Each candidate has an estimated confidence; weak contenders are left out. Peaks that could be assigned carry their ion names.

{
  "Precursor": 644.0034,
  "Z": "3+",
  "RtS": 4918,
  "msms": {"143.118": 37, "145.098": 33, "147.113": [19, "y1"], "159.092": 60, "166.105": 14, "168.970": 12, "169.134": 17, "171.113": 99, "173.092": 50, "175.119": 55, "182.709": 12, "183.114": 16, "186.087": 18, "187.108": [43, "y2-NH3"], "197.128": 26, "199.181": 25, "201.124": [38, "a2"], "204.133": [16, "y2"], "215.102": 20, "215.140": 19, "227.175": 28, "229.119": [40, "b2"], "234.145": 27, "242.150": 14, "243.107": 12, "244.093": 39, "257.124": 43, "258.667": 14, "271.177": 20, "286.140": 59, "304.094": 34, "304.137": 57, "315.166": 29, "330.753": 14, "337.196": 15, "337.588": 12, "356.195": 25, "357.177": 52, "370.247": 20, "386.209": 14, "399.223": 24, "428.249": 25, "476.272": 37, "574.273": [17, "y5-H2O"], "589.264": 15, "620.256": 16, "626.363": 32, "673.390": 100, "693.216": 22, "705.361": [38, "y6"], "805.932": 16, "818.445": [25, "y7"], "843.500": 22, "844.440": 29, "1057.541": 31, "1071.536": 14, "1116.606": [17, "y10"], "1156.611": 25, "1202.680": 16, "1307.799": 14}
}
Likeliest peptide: LDELNQTGQILLEQMGK
Estimated confidence: probable
Formula: C82H140N22O29S
Precursor error: +0.3 ppm
Matched intensity: 15%
Bonds covered: 6 of 16
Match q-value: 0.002
Protein match: Utrophin (UTRN, A0AAA9TJR2)
Residues: 750-766
Organism: Bos taurus

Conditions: Species: Bos taurus. Conditions of this sample: material: anterior pituitary; time: 21 weeks of age. Proteins were proteolysed with trypsin. Fragmentation by HCD; spectra measured on Q Exactive HF.